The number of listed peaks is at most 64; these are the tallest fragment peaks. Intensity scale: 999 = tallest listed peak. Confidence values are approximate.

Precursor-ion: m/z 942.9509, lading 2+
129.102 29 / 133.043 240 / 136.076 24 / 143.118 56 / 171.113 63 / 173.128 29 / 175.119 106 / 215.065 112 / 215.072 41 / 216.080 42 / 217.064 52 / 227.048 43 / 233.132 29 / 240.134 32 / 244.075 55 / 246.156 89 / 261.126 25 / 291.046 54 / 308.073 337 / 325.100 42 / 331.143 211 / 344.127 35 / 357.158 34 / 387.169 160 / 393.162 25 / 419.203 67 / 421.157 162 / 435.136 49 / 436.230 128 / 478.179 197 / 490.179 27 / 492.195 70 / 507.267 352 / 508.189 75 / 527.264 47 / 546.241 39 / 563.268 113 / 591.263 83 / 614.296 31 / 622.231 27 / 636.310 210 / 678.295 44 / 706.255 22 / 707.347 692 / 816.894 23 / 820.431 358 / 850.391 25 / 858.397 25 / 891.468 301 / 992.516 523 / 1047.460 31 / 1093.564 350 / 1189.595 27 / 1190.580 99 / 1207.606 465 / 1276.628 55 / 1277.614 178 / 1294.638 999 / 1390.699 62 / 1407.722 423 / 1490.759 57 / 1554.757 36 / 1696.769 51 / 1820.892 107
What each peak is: y1 +R = 175.119, y2 +A = 246.156, y3 +W[+3.9949] = 436.230, y4 +A = 507.267, y5 +E = 636.310, y6 +A = 707.347, y7 +I = 820.431, y8 +A = 891.468, y9 +T = 992.516, y10 +T = 1093.564, y11 +N = 1207.606, y12 +S = 1294.638, y13 +L = 1407.722, y14 +M[+15.9949] = 1554.757, b2 +AV = 171.113, b3 +C[+57.0215] = 331.143, b4 +M[+15.9949] = 478.179, b5 +L = 591.263, b6 +S = 678.295, y3-NH3 = 419.203, y11-H2O = 1189.595, y11-NH3 = 1190.580, y12-H2O = 1276.628, y12-NH3 = 1277.614, y13-NH3 = 1390.699, y14-CH4SO = 1490.759, y15-H2O = 1696.769, b5-CH4SO = 527.264, b6-CH4SO = 614.296, b10-H2O = 1047.460, a2 = 143.118, a5 = 563.268, internal M[+15.9949]L-CO = 233.132, internal M[+15.9949]L = 261.126, internal C[+57.0215]M[+15.9949] = 308.073, internal C[+57.0215]M[+15.9949]L = 421.157, internal C[+57.0215]M[+15.9949]LS = 508.189, immonium C(cam) = 133.043
Peptide: AVC[+57.0215]M[+15.9949]LSNTTAIAEAW[+3.9949]AR (90%)
Modified residues: carbamidomethylation on C3, oxidation on M4 and oxidation to kynurenine on W15
Elemental formula: C78H129N23O27S2
Theoretical neutral mass: 1883.8870 Da
Share of listed intensity explained: 86%
Bonds covered: 15 of 16
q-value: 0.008
Neutral mass: 1883.887 Da

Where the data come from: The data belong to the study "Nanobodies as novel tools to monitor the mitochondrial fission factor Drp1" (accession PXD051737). Sample organism: Homo sapiens. Digestion enzyme: trypsin. Tandem mass spectra were obtained on Q Exactive HF. Processing: isotope clusters collapsed and converted to charge 1; other peaks left as measured.